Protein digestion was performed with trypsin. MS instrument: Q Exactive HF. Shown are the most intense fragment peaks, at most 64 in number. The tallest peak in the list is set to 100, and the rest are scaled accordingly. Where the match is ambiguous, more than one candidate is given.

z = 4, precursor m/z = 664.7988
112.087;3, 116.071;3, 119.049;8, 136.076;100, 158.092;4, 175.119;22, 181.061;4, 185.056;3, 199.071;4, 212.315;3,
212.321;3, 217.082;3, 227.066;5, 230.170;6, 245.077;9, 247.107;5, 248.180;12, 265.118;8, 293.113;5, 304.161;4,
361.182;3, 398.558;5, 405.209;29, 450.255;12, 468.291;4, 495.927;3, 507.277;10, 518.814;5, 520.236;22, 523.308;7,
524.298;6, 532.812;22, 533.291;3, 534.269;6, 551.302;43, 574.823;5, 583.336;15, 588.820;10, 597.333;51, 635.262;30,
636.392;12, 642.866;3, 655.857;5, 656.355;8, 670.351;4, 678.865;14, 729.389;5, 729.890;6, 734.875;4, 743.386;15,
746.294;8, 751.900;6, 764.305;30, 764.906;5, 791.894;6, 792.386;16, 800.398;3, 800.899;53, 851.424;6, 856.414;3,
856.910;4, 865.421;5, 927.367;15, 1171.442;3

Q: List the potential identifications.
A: (+229.16)-RRPQPAEEYEDEYEDDTER (prob. 99%)

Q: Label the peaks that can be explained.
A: y(1) 175.119, y(2) 304.161, y(3) 405.209, y(4) 520.236, y(5) 635.262, y(6) 764.305, y(7) 927.367, y(9) 1171.442, b(6) 2+ 468.291, b(7) 2+ 532.812, b(8) 2+ 597.333, b(8) 3+ 398.558, b(9) 2+ 678.865, b(10) 2+ 743.386, b(10) 3+ 495.927, b(11) 2+ 800.899, b(11) 3+ 534.269, b(12) 2+ 865.421, y(1)-NH3 158.092, y(6)-H2O 746.294, b(7)-NH3 2+ 524.298, b(8)-NH3 2+ 588.820, b(9)-NH3 2+ 670.351, b(10)-NH3 2+ 734.875, b(11)-H2O 2+ 791.894, b(11)-NH3 2+ 792.386, b(12)-H2O 2+ 856.414, b(12)-NH3 2+ 856.910, internal DT-H2O 199.071, internal DT 217.082, internal ED-H2O 227.066, internal ED 245.077, internal EY-CO 265.118, internal EY 293.113, Imm-R-NH3 112.087, Imm-Y 136.076, cleaved tag 230.170

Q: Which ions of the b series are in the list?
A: b6, b7, b8, b9, b10, b11 and b12.

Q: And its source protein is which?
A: Titin (TTN, A0A5F5PKC5), residues 33182 to 33200.